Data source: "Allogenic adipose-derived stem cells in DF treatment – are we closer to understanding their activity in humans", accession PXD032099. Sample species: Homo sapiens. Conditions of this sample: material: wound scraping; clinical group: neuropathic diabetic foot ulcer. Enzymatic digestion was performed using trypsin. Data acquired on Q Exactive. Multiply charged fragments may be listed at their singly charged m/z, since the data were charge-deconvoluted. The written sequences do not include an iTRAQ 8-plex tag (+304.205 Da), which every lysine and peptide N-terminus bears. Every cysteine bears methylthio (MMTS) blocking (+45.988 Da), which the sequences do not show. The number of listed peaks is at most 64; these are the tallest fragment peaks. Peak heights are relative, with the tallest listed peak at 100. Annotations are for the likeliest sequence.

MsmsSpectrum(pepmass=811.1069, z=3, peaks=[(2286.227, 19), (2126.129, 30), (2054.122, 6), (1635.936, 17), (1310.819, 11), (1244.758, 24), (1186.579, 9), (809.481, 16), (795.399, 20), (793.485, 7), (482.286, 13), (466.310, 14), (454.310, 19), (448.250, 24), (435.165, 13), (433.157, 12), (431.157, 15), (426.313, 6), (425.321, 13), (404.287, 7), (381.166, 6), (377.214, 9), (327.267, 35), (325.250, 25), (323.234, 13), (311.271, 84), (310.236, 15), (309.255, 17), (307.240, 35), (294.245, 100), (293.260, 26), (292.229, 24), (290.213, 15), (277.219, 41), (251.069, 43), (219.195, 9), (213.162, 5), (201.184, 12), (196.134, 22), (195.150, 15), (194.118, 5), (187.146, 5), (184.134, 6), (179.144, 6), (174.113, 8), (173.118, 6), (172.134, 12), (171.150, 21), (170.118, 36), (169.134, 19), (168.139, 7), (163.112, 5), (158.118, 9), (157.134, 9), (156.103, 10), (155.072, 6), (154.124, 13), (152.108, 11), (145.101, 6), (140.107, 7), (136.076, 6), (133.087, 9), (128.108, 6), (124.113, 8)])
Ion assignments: -
Top hit: unassigned